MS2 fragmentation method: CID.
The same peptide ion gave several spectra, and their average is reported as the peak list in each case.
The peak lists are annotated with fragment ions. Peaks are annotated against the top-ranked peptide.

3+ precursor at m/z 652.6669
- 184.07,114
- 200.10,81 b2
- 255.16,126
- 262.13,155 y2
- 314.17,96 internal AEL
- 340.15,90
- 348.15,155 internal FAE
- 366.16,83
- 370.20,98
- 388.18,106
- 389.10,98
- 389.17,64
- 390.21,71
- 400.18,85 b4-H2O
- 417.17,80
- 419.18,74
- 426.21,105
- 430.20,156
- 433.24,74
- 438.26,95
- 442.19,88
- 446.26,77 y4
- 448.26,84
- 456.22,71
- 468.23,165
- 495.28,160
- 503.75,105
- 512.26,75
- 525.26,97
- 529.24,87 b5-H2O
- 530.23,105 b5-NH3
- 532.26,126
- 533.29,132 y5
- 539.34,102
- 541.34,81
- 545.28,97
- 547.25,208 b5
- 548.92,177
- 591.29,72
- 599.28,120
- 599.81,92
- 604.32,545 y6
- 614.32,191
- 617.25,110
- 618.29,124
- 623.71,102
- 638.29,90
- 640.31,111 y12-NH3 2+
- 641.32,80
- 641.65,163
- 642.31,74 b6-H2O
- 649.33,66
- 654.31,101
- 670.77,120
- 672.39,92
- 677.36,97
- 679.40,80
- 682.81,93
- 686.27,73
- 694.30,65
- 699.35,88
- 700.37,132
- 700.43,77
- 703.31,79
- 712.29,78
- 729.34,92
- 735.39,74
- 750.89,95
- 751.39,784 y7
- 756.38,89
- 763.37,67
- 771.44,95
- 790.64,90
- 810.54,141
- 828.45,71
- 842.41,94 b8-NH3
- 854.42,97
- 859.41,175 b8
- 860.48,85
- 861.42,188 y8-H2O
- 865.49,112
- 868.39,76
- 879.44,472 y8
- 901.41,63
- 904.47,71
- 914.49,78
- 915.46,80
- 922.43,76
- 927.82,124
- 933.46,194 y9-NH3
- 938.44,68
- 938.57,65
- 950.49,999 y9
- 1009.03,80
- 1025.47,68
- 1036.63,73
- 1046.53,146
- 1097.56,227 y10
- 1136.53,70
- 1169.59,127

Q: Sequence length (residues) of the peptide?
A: Its length is 18 residues.

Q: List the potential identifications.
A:
#1 AQFAELQAFAQFASALDK (99%)

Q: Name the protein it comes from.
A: ATP synthase subunit alpha, chloroplastic (atpA, P05022), residues 388 to 405.

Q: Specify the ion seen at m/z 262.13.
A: The ion y2 accounts for m/z 262.13: the last 2 residues (DK), charge 1+.